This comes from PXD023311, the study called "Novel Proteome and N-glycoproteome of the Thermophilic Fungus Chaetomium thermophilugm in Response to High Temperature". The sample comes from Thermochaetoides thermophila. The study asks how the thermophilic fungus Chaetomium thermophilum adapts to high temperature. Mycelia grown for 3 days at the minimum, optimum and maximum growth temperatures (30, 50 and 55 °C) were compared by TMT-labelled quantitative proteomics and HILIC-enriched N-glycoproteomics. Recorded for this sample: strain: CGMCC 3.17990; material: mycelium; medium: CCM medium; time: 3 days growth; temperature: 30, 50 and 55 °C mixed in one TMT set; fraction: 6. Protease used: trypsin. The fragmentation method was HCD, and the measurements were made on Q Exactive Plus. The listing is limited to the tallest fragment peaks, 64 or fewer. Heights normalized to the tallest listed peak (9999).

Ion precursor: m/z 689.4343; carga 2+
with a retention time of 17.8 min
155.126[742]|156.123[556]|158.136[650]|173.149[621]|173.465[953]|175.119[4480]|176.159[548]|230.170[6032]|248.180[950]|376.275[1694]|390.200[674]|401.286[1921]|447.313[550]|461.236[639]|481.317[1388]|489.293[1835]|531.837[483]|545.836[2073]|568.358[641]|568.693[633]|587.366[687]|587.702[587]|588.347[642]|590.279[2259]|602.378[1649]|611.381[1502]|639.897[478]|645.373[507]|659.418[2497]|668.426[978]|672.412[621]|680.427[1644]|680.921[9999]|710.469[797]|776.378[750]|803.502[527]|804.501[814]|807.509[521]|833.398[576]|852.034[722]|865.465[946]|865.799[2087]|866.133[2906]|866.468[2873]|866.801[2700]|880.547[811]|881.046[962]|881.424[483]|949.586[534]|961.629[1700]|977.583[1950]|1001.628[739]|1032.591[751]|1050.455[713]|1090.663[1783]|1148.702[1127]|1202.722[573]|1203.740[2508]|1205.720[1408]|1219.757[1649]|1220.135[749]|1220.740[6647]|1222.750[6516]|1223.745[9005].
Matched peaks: [(680.92, "parent-NH3^2"), (230.17, "intact tag"), (175.12, "y1"), (1203.74, "b6"), (545.84, "b5^2"), (977.58, "b4"), (401.29, "y3"), (489.29, "b4^2"), (1090.66, "b5"), (602.38, "b6^2"), (680.43, "parent-H2O^2"), (1001.63, "y6"), (949.59, "a4")]
Suggested sequence: [TMT6plex]-FK[TMT6plex]NELIR - toss-up; else [TMT6plex]-FK[TMT6plex]NEIIR - long shot